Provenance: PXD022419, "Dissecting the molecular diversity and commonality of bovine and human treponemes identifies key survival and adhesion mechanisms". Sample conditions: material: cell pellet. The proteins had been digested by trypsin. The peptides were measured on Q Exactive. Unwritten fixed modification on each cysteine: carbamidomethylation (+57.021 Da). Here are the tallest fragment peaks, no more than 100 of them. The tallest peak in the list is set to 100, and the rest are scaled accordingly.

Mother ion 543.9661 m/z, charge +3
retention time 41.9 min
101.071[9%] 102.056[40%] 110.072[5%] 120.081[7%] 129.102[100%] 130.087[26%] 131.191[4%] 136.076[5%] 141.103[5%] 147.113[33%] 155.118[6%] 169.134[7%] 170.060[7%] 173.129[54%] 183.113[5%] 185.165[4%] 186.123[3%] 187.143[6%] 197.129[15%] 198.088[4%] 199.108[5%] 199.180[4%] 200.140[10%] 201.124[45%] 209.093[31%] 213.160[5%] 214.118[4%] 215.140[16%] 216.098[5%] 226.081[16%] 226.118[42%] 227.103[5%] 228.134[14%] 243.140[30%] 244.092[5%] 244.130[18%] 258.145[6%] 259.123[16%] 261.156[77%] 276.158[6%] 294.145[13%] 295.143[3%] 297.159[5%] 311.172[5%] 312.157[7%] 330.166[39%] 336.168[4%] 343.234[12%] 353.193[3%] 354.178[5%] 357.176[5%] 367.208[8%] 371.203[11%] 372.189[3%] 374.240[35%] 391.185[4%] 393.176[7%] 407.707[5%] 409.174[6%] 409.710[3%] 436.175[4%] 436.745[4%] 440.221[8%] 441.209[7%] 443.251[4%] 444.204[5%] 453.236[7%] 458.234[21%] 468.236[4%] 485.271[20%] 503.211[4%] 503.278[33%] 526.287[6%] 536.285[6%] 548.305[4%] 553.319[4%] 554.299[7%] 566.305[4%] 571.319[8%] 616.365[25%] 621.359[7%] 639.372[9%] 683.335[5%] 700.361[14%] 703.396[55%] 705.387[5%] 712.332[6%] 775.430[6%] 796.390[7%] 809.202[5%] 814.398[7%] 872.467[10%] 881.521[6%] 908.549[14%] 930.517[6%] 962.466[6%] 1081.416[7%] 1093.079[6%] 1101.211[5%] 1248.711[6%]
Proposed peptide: NKQSIENLSIEINK
Posterior probability: 99%
Molecular formula: C69H120N20O25 | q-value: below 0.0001 | Order not fixed by the main ion series: N1-Q3
Labelled peaks:
y1 147.113
y2 261.156
y3 374.240
y4 503.278
y5 616.365
y6 703.396
y8 930.517
b3 371.203
b4 458.234
b5 571.319
b6 700.361
b7 814.398
b7++ 407.707
y1-H2O 129.102
y1-NH3 130.087
y2-NH3 244.130
y4-H2O 485.271
y4-H2O++ 243.140
b2-NH3 226.118
b3-H2O 353.193
b3-NH3 354.178
b4-H2O 440.221
b4-NH3 441.209
b5-NH3 554.299
b6-NH3 683.335
b7-H2O 796.390
int. SI-CO 173.129
int. SI-H2O 183.113
int. QS-H2O 198.088
int. NL-CO 200.140
int. SI 201.124
int. QS 216.098
int. EN-H2O 226.081
int. NL 228.134
int. EN 244.092
int. SIE-H2O 312.157
int. SIE 330.166
int. IEN 357.176
int. LSIE 443.251
imm. Q 101.071
imm. E 102.056